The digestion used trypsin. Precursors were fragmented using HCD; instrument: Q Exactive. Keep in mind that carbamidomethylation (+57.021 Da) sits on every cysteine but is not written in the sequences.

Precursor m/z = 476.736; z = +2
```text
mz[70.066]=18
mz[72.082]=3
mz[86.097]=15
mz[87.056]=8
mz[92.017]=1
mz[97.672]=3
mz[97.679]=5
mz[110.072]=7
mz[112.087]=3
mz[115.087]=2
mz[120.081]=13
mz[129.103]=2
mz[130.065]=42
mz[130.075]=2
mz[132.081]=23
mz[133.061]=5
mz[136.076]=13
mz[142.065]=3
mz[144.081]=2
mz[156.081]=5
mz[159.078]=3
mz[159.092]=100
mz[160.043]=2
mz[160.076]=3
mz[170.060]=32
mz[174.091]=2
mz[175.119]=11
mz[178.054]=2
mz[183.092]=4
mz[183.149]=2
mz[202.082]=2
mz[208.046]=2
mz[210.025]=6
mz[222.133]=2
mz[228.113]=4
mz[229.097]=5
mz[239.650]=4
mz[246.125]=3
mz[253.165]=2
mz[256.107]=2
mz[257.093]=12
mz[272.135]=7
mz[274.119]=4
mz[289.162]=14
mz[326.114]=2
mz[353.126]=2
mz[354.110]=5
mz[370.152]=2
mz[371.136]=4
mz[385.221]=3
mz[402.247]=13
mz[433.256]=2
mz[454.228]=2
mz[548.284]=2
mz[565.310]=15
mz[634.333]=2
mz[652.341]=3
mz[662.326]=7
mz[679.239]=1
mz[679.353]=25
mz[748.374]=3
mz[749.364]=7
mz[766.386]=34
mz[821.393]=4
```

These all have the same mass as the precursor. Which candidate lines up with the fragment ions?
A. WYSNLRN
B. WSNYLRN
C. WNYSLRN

B fits best. b and y ions that find a matching peak: 4 for A, 7 for B and 5 for C.

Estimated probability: 0.99
Ion assignments:
| m/z | ion |
|---|---|
| 86.097 | imm(L/I) |
| 87.056 | imm(N) |
| 112.087 | imm(R-NH3) |
| 133.061 | y(1) |
| 136.076 | imm(Y) |
| 159.092 | imm(W) |
| 202.082 | int. SN |
| 246.125 | a(2) |
| 256.107 | b(2)-H2O |
| 272.135 | y(2)-NH3 |
| 274.119 | b(2) |
| 289.162 | y(2) |
| 370.152 | b(3)-H2O |
| 371.136 | b(3)-NH3 |
| 385.221 | y(3)-NH3 |
| 402.247 | y(3) |
| 433.256 | int. YLR |
| 548.284 | y(4)-NH3 |
| 565.310 | y(4) |
| 662.326 | y(5)-NH3 |
| 679.353 | y(5) |
| 748.374 | y(6)-H2O |
| 749.364 | y(6)-NH3 |
| 766.386 | y(6) |